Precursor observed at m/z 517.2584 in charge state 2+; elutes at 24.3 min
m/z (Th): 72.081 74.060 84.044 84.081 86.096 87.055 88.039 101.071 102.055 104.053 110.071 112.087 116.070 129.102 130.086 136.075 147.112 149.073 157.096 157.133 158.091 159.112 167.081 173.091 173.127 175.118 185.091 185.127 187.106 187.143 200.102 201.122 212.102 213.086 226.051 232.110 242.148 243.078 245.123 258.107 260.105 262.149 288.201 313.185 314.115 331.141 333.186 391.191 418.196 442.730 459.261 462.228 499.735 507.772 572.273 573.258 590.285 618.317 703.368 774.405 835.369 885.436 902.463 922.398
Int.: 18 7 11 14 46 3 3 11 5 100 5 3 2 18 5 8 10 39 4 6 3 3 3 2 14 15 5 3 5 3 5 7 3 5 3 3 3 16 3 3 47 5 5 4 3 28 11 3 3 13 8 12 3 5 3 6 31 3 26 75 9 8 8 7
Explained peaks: Imm-E-H2O (84.044); Imm-L/I (86.096); Imm-Q (101.071); Imm-E (102.055); Imm-M (104.053); Imm-R-NH3 (112.087); internal-AI-CO (157.133); y1-NH3 (158.091); y1 (175.118); internal-AI (185.127); internal-QA (200.102); a2 (232.110); internal-IQ (242.148); b2-NH3 (243.078); y2-NH3 (245.123); internal-QE (258.107); b2 (260.105); y2 (262.149); internal-QAI (313.185); b3-NH3 (314.115); b3 (331.141); y3 (333.186); y8-H2O++ (442.730); y4 (462.228); y5-H2O (572.273); y5-NH3 (573.258); y5 (590.285); y6 (703.368); y7 (774.405); y8-NH3 (885.436); y8 (902.463)
Leading candidate: MQAIQEASR (0.99)
Mods: none
Formula: C41H72N14O15S
Monoisotopic mass: 1032.5022 Da
Cleavages seen: 8 of 8
Protein: Plectin b (LOC115567390, A0A671WSJ2)
Protein's organism: Sparus aurata
Observed mass: 1032.502 Da

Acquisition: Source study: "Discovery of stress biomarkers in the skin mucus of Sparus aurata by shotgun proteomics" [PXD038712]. The material is from Sparus aurata. Sample conditions: material: skin mucus; treatment: repeated net-handling. Protease for the digest: trypsin. Data were collected on Q Exactive.